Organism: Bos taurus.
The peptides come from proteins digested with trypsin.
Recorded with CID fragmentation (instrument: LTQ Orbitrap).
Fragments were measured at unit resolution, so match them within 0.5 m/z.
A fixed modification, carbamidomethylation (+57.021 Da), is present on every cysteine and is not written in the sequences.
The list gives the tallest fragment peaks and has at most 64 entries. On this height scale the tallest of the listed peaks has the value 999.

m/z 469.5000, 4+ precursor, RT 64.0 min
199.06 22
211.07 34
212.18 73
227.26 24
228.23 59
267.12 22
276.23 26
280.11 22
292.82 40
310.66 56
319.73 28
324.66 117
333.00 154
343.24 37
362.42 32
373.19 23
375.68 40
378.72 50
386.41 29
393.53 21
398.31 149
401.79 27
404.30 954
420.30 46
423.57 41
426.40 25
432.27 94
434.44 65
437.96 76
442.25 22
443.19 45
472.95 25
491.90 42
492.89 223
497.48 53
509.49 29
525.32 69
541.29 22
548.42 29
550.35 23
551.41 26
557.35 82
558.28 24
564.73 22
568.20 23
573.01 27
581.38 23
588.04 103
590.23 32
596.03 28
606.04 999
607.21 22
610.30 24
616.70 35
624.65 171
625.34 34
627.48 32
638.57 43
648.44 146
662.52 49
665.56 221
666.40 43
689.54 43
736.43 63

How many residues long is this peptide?
Number of residues: 17.

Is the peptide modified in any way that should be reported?
No.

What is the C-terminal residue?
That is arginine (R).

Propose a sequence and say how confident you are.
1) ARPEPNPEVEGDLKPAR: 99%

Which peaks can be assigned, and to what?
333.00  b6^2
343.24  y3
404.30  y11^3
492.89  y9^2
557.35  y10^2
606.04  y11^2
648.44  b6-17
665.56  b6
666.40  b6 isotope

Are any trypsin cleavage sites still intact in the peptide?
There are none.

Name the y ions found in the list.
y3, y9, y10 and y11.